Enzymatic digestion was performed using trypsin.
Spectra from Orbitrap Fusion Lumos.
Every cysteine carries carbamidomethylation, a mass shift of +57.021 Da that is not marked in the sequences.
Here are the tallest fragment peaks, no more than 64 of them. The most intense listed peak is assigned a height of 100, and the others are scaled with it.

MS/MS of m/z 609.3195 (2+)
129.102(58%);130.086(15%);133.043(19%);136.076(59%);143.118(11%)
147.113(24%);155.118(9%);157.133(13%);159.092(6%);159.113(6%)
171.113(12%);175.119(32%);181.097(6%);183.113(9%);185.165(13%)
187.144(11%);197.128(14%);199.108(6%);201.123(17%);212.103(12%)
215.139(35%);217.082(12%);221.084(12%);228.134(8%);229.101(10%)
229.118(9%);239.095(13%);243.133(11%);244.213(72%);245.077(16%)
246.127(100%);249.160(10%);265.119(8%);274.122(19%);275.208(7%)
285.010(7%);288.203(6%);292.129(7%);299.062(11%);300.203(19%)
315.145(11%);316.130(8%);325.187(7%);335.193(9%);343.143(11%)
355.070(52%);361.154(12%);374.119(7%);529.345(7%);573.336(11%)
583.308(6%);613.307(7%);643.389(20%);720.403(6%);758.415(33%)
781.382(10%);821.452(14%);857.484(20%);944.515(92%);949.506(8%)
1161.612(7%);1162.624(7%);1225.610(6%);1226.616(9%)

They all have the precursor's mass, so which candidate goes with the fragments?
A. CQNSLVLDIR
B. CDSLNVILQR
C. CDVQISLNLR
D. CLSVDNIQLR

Select D (CLSVDNIQLR). b and y ion matches: 2 for A, 2 for B, 2 for C and 9 for D.

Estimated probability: 99%
Annotated peaks: y1 175.12 | y2 288.20 | y4 529.35 | y5 643.39 | y6 758.42 | y7 857.48 | y8 944.52 | b2 274.12 | b3 361.15 | b3-H2O 343.14 | a1 133.04 | a2 246.13